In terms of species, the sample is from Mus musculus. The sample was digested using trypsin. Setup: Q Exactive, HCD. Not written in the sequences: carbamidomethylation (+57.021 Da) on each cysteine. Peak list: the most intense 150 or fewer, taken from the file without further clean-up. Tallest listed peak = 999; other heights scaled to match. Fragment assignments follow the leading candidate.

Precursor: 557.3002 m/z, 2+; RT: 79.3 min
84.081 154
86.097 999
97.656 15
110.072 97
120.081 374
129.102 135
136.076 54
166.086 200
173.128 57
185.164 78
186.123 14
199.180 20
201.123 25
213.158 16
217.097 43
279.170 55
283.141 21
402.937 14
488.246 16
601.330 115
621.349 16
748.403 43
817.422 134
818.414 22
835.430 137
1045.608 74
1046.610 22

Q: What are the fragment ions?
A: y1 +F (166.086), y2 +I (279.170), b4 (488.246), b5 +I (601.330), b6 +F (748.403), b7 +S (835.430), b7-H2O (817.422), int SI-CO (173.128), int SI (201.123), imm. L/I (86.097), imm. F (120.081)

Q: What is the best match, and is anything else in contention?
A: K[GG]STGIFSIF
Probability correct: 0.99
Other candidates: nothing close

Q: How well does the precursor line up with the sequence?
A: By calculation the m/z is 557.3006, which means an error of -0.7 ppm.

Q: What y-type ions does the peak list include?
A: y1 and y2.

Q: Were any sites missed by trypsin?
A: No site was missed.